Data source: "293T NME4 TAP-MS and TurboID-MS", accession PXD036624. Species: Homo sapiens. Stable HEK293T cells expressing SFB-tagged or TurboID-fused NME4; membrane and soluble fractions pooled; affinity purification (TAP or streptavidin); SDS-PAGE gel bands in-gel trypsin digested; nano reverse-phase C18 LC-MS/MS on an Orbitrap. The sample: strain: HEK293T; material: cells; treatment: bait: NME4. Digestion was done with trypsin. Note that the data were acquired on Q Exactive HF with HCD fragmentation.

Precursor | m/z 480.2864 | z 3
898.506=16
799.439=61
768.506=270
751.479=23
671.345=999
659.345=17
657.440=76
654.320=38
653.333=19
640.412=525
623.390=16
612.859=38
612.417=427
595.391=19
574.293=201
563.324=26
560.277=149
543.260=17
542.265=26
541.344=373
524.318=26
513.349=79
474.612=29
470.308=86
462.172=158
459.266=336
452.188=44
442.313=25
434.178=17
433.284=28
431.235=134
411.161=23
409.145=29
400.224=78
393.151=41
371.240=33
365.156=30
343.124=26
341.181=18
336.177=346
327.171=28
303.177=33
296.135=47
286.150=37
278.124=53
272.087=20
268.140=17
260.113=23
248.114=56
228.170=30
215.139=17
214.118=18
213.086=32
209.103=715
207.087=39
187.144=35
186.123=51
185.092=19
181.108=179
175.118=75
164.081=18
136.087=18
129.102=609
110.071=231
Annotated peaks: 175.118 [y(1)], 574.293 [y(5)], 671.345 [y(6)], 336.177 [y(6)(2+)], 799.439 [y(7)], 400.224 [y(7)(2+)], 563.324 [y(10)(2+)], 640.412 [b(6)], 768.506 [b(7)], 433.284 [b(8)(2+)], 653.333 [y(6)-H2O], 654.320 [y(6)-NH3], 327.171 [y(6)-H2O(2+)], 623.390 [b(6)-NH3], 751.479 [b(7)-NH3], 612.417 [a(6)], 474.612 [p-NH3(3+)]
Rank 1: LSLGRIKPSQSPR
Confidence: 65%
Lower-ranked matches: LSLRGIKPSQSPR - 25%
Precursor neutral mass: 1437.837 Da